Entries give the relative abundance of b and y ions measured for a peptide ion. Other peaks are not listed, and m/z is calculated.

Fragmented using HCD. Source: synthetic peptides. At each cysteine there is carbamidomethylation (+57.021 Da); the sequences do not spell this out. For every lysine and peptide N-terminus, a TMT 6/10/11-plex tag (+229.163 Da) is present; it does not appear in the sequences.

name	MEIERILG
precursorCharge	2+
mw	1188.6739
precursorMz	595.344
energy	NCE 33
mass,RelativeIntensity,assignment
189.123,210,y(2)
302.207,30,y(3)
361.211,230,b(1)
444.744,999,b(5)²⁺
458.309,260,y(4)
490.253,350,b(2)
501.286,320,b(6)²⁺
557.828,779,b(7)²⁺
587.351,80,y(5)
603.337,400,b(3)
700.435,250,y(6)
732.380,280,b(4)
829.478,230,y(7)

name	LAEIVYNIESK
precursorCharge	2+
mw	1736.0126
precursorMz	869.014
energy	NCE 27
mass,RelativeIntensity,assignment
343.254,779,b(1)
376.276,320,y(1)
414.291,490,b(2)
463.308,859,y(2)
543.334,999,b(3)
592.350,569,y(3)
656.418,859,b(4)
705.434,250,y(4)
755.486,979,b(5)
819.477,569,y(5)
918.550,370,b(6)
982.541,839,y(6)
1032.593,240,b(7)
1081.609,599,y(7)
1145.677,230,b(8)
1194.693,310,y(8)
1274.719,210,b(9)
1323.736,190,y(9)
1361.751,50,b(10)
1394.773,280,y(10)

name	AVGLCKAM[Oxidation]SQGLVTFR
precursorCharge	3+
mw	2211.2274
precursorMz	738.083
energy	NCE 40
mass,RelativeIntensity,assignment
175.119,859,y(1)
301.207,999,b(1)
322.187,180,y(2)
400.276,460,b(2)
423.235,190,y(3)
457.297,500,b(3)
522.303,110,y(4)
544.339,350,b(6)²⁺
570.381,390,b(4)
579.857,350,b(7)²⁺
635.388,60,y(5)
692.409,240,y(6)
730.412,180,b(5)
760.920,40,b(10)²⁺
789.431,150,b(11)²⁺
820.468,450,y(7)
845.973,50,b(12)²⁺
907.500,410,y(8)

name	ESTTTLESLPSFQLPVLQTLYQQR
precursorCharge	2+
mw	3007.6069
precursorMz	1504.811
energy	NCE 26
mass,RelativeIntensity,assignment
175.119,110,y(1)
303.178,60,y(2)
359.213,80,b(1)
431.236,100,y(3)
446.245,50,b(2)
547.292,80,b(3)
594.299,100,y(4)
648.340,70,b(4)
707.383,60,y(5)
749.388,100,b(5)
808.431,150,y(6)
862.472,230,b(6)
936.490,110,y(7)
991.515,370,b(7)
1049.574,80,y(8)
1078.547,300,b(8)
1191.631,999,b(9)
1245.695,490,y(10)
1358.779,120,y(11)
1486.838,70,y(12)
1522.784,60,b(12)
1650.842,60,b(13)
1763.927,80,b(14)
1817.991,300,y(15)

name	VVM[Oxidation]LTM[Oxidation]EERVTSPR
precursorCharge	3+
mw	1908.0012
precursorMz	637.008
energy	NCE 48
mass,RelativeIntensity,assignment
175.119,849,y(1)
272.172,350,y(2)
280.164,80,y(5)²⁺
329.239,999,b(1)
358.214,310,y(6)²⁺
359.204,370,y(3)
422.735,549,y(7)²⁺
428.307,879,b(2)
460.251,450,y(4)
487.257,90,y(8)²⁺
559.320,440,y(5)
560.774,40,y(9)²⁺
575.342,180,b(3)

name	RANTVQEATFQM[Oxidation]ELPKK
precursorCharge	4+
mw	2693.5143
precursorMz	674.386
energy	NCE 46
mass,RelativeIntensity,assignment
193.639,60,b(1)²⁺
286.179,60,b(3)²⁺
336.703,160,b(4)²⁺
376.276,999,y(1)
415.797,470,y(3)²⁺
450.267,569,b(6)²⁺
457.308,60,b(2)
472.339,160,y(4)²⁺
514.788,589,b(7)²⁺
550.307,270,b(8)²⁺
571.351,70,b(3)
600.830,130,b(9)²⁺
771.467,130,b(5)
830.586,230,y(3)
899.526,70,b(6)
1028.569,80,b(7)

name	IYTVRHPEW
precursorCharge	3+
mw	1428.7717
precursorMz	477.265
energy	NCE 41
mass,RelativeIntensity,assignment
205.097,140,y(1)
343.254,400,b(1)
431.193,30,y(3)
431.771,999,b(5)²⁺
500.301,180,b(6)²⁺
506.318,380,b(2)
548.827,20,b(7)²⁺
607.365,579,b(3)
613.348,50,b(8)²⁺
706.434,340,b(4)
823.421,20,y(6)
862.535,200,b(5)

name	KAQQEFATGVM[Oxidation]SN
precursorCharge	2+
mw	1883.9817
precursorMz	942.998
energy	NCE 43
mass,RelativeIntensity,assignment
133.061,33,y(1)
220.093,50,y(2)
367.128,83,y(3)
587.428,466,b(1)
595.850,999,b(6)²⁺
631.369,599,b(7)²⁺
658.465,183,b(2)
681.893,150,b(8)²⁺
710.403,183,b(9)²⁺
786.524,233,b(3)
914.582,183,b(4)
1043.625,283,b(5)
1190.693,133,b(6)
1261.730,67,b(7)
1362.778,17,b(8)
1419.800,17,b(9)

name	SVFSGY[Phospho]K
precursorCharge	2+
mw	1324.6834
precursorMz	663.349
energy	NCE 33
mass,RelativeIntensity,assignment
317.202,739,b(1)
376.276,390,y(1)
416.271,999,b(2)
563.339,669,b(3)
619.305,110,y(2)
650.371,280,b(4)
676.327,460,y(3)
707.393,110,b(5)
763.359,729,y(4)
910.427,859,y(5)
950.422,100,b(6)
1009.496,320,y(6)

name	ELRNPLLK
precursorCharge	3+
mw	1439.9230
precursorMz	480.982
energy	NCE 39
mass,RelativeIntensity,assignment
245.184,10,y(2)²⁺
314.703,859,b(3)²⁺
350.252,90,y(4)²⁺
359.213,300,b(1)
371.724,430,b(4)²⁺
376.276,759,y(1)
420.250,90,b(5)²⁺
472.297,190,b(2)
476.793,220,b(6)²⁺
485.324,30,y(6)²⁺
489.360,999,y(2)
533.335,120,b(7)²⁺
541.866,400,y(7)²⁺
602.444,170,y(3)
628.398,60,b(3)
699.497,320,y(4)
742.441,20,b(4)
813.540,70,y(5)
952.578,30,b(6)
1065.662,20,b(7)